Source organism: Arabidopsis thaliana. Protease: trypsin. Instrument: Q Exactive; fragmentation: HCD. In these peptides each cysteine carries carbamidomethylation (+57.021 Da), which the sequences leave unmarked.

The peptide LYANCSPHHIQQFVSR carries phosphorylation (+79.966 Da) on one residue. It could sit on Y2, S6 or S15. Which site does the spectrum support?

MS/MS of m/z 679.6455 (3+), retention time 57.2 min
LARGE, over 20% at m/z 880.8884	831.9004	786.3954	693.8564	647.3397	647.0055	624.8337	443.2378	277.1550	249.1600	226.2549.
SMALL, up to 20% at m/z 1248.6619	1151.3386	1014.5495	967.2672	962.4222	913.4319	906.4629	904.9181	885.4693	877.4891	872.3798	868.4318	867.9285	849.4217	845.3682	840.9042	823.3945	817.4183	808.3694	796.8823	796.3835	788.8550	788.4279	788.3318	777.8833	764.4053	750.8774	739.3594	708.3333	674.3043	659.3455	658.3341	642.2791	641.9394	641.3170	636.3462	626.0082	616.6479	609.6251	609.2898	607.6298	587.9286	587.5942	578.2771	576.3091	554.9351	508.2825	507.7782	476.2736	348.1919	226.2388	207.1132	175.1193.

The residue carrying it is S6: LYANCS[Phospho]PHHIQQFVSR. Ion(s) b2 at 277.1550, y13^2 at 845.3682 and y14^2 at 880.8884: match for S6, no match for Y2. The observation of y10^2 at 624.8337, y6 at 764.4053 and y8 at 1014.5495 is consistent with S6 and inconsistent with S15.

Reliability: high
Assignments: 175.1193 (y1) | 249.1600 (a2) | 277.1550 (b2) | 348.1919 (b3) | 507.7782 (y8^2) | 576.3091 (y9^2) | 587.5942 (y14^3) | 587.9286 (y14^3 iso1) | 624.8337 (y10^2) | 636.3462 (y5) | 659.3455 (y11-98^2) | 708.3333 (y11^2) | 739.3594 (y12-98^2) | 764.4053 (y6) | 796.3835 (y13-98^2) | 796.8823 (y13-98^2 iso1) | 831.9004 (y14-98^2) | 845.3682 (y13^2) | 872.3798 (y14-17^2) | 877.4891 (y7) | 880.8884 (y14^2) | 913.4319 (y15-98^2) | 962.4222 (y15^2) | 1014.5495 (y8) | 1248.6619 (y10)